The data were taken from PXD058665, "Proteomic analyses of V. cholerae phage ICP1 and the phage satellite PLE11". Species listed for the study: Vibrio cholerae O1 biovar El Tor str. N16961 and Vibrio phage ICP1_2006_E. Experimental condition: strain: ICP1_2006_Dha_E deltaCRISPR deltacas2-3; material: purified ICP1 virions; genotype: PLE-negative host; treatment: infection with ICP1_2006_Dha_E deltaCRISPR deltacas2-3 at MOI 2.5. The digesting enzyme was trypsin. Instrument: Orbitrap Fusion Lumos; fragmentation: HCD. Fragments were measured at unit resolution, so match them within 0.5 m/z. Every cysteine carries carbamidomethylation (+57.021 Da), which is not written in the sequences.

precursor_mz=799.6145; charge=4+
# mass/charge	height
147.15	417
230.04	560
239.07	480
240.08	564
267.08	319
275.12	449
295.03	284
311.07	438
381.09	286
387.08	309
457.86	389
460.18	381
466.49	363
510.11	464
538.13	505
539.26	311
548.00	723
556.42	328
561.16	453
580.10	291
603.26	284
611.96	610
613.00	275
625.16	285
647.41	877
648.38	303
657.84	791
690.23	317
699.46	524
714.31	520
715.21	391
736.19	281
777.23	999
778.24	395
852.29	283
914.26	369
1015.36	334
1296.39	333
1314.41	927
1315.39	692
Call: QQM[Oxidation]TNLHAGDQAYM[Oxidation]FLPSDTHSETGQGAK
ID confidence: 0.90
PTMs: oxidation on M3 and oxidation on M14 | Calculated mass: 3194.4033 Da | Error: +8.0 ppm | Intensity explained: 40% | Cleavages seen: 10 of 28 | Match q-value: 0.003 | Neutral mass: 3194.429 Da | Order not fixed by the main ion series: Q1-F15, P17-D19, G25-Q26, G27-A28
Peak assignments: 147.15 y1; 275.12 y3; 460.18 y5; 561.16 y6; 657.84 y13(2+); 690.23 y7; 714.31 y14(2+); 777.23 y8; 778.24 y8 isotope; 852.29 b7-NH3 or y16-H2O(2+); 914.26 y9; 1015.36 y10; 1314.41 y13; 1315.39 y13 isotope